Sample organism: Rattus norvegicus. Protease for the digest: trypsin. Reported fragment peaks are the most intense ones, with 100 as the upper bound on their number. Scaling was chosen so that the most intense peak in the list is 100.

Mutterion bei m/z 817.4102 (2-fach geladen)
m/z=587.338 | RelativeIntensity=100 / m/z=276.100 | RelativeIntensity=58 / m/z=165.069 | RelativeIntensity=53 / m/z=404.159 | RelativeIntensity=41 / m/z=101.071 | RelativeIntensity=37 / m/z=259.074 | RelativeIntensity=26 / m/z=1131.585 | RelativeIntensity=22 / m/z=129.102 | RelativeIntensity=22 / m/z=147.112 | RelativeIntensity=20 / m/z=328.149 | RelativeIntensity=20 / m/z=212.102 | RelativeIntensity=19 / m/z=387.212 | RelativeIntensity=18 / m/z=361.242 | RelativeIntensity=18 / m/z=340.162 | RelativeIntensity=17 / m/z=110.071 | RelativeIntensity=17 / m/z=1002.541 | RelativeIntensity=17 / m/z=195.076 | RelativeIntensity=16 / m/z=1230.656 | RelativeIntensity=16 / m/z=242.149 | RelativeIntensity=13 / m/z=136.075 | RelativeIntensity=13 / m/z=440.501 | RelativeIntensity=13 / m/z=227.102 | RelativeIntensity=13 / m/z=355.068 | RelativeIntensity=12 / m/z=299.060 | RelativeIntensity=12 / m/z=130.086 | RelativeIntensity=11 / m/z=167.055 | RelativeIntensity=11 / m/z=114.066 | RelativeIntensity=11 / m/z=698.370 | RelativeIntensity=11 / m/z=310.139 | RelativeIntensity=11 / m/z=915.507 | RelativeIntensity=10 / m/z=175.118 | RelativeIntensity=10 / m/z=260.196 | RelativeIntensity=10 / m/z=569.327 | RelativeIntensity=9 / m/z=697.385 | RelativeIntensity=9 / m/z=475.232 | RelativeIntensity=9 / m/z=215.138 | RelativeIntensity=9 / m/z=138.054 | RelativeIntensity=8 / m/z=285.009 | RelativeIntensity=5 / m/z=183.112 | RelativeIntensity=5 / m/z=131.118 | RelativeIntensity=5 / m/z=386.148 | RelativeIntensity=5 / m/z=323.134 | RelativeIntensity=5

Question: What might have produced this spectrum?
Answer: M(ox)QQVESSLQPETLK
Confidence: 0.99

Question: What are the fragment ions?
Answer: 101.07 is imm. Q, 129.10 is y1-H2O, 130.09 is y1-NH3, 147.11 is y1, 212.10 is b2-CH4SO, 215.14 is int TL, 227.10 is int PE, 242.15 is int LQ, 259.07 is b2-NH3, 260.20 is y2, 276.10 is b2, 310.14 is int PET-H2O, 328.15 is int PET, 340.16 is b3-CH4SO, 361.24 is y3, 386.15 is b3-H2O, 404.16 is b3, 569.33 is y5-H2O, 587.34 is y5, 697.39 is y6-H2O, 698.37 is y6-NH3, 915.51 is y8, 1002.54 is y9, 1131.59 is y10, 1230.66 is y11